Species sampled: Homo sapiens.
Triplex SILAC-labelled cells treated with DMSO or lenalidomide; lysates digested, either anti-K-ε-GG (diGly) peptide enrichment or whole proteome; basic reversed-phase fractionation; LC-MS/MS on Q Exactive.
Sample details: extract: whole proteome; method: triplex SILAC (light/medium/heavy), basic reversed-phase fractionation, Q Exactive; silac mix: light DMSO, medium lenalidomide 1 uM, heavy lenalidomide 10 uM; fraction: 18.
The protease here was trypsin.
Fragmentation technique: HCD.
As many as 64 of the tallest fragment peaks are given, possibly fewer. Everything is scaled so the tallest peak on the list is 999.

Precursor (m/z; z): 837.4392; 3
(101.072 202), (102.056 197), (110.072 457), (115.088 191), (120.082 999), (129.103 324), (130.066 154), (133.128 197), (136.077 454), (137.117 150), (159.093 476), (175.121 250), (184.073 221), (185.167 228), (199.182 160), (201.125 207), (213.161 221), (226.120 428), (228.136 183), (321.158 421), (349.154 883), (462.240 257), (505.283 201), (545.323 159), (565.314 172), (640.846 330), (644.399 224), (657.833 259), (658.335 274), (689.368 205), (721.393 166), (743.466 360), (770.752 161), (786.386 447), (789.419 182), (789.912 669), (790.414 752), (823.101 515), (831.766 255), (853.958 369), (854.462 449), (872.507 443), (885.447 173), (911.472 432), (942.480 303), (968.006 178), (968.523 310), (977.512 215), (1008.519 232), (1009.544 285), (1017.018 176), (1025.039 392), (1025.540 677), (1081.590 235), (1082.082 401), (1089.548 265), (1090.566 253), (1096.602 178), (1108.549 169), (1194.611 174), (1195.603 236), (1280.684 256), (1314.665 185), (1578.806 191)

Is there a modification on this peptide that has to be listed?
Yep: carbamylation on the N-terminus.

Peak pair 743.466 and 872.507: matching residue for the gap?
The gap comes to 129.041. The residue that fits is glutamate (E), residue mass 129.043.

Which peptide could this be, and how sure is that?
[Carbamyl]-TGFINLDKPSNPSSHEVVAWIR 99%

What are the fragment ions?
120.08 is immonium F, 349.15 is b3, 790.41 is y14++ isotope, 1025.54 is y18++ isotope, 789.91 is y14++, 159.09 is immonium W, 110.07 is immonium H, 854.46 is y15++ isotope, 786.39 is b7-H2O, 872.51 is y7, 911.47 is y16++, 321.16 is a3, 1082.08 is y19++ isotope, 1025.04 is y18++, 853.96 is y15++, 743.47 is y6, 640.85 is y11++, 462.24 is b4, 1280.68 is y11, 831.77 is parent-NH3+++, 175.12 is y1, 1081.59 is y19++, 644.40 is y5, 184.07 is b2-H2O, 689.37 is b6, 505.28 is y8++, 102.06 is immonium E, 1578.81 is y14, 228.14 is int(IN), 789.42 is y21+++, 1096.60 is y9, 968.01 is y17++, 721.39 is y19+++, 545.32 is y4